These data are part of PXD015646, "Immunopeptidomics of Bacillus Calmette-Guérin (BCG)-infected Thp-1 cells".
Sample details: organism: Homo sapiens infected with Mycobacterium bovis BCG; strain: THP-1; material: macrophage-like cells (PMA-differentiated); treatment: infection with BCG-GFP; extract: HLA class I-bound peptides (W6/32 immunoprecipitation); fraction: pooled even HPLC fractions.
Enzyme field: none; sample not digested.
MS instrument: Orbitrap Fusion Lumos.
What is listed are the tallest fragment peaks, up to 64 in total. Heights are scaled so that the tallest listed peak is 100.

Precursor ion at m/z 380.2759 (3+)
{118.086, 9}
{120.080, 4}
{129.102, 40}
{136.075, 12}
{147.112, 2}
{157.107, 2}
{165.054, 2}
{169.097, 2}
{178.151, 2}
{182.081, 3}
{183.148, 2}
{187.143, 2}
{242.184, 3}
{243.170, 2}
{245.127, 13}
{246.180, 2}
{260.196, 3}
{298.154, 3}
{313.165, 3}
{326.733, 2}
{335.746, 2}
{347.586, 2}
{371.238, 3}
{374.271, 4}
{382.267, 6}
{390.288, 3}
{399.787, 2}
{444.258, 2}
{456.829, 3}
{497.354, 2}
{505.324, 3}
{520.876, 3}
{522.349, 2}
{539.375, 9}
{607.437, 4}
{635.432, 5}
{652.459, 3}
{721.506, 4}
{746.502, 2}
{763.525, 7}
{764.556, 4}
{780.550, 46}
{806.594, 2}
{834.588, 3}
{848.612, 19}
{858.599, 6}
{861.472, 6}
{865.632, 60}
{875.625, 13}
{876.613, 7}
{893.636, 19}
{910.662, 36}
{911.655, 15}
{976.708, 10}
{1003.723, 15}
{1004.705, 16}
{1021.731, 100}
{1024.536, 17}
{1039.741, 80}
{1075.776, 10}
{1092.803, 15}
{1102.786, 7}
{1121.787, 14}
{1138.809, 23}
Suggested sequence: RLLRLKLKV (confident)
PTMs: none
Precursor error: -1.3 ppm
Matched intensity: 40%
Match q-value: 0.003
Source protein: Transforming growth factor beta-1 proprotein (TGFB1, P01137)
Residues: 156-164
Stretches of unproven order: R1-R4
Peak assignments: y1 = 118.086; y2 = 246.180; b4 = 539.375; b5 = 652.459; b5²⁺ = 326.733; b6 = 780.550; b7 = 893.636; b8 = 1021.731; b4-NH3 = 522.349; b5-NH3 = 635.432; b6-NH3 = 763.525; b6-NH3²⁺ = 382.267; b7-H2O = 875.625; b7-NH3 = 876.613; b8-H2O = 1003.723; b8-NH3 = 1004.705; parent-H2O³⁺ = 374.271; parent = 1138.809